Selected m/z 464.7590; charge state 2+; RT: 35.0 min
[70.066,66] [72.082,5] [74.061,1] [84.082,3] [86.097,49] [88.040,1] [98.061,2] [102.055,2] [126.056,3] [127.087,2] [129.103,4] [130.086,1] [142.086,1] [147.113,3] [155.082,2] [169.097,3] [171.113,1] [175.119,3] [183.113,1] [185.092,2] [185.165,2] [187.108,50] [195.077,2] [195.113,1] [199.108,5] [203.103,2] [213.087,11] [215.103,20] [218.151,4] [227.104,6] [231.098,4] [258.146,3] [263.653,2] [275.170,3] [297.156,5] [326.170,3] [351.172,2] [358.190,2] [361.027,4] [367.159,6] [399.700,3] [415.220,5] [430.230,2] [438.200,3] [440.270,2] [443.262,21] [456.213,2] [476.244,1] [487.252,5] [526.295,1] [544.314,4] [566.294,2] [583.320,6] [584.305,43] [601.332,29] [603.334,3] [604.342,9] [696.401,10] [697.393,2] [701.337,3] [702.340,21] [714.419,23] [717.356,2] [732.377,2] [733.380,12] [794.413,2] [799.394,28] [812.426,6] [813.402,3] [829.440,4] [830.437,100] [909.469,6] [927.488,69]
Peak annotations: 147.113 is y(1) +K, 275.170 is y(2) +Q, 443.262 is y(4) +PA, 544.314 is y(5) +T, 601.332 is y(6) +G, 714.419 is y(7) +I, 215.103 is b(2) +DV, 129.103 is y(1)-18, 130.086 is y(1)-17, 258.146 is y(2)-17, 526.295 is y(5)-18, 263.653 is y(5)-18^2, 583.320 is y(6)-18, 584.305 is y(6)-17, 696.401 is y(7)-18, 697.393 is y(7)-17, 88.040 is a(1), 187.108 is a(2), 169.097 is internal-PA, 171.113 is internal-IG, 199.108 is internal-TP, 297.156 is internal-PAQ, 70.066 is P immonium, 72.082 is V immonium, 74.061 is T immonium, 84.082 is K-17 immonium, 86.097 is L/I immonium
Top hit: DVIGTPAQK
Match confidence: 98%
Theoretical neutral mass: 927.5025 Da
Precursor mass error: +1.0 ppm
Matched intensity: 50%
Bond coverage: 6 of 8
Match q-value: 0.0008
Species: Homo sapiens
Observed mass: 927.503 Da
Stretches of unproven order: D1-V2, P6-A7

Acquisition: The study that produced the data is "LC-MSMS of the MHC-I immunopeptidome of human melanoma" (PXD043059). Sample organism: Homo sapiens. Experimental condition: extract: MHC class I immunoprecipitated peptides. The peptides were not produced by a protease digestion step. The experiment used orbitrap as its mass spectrometer.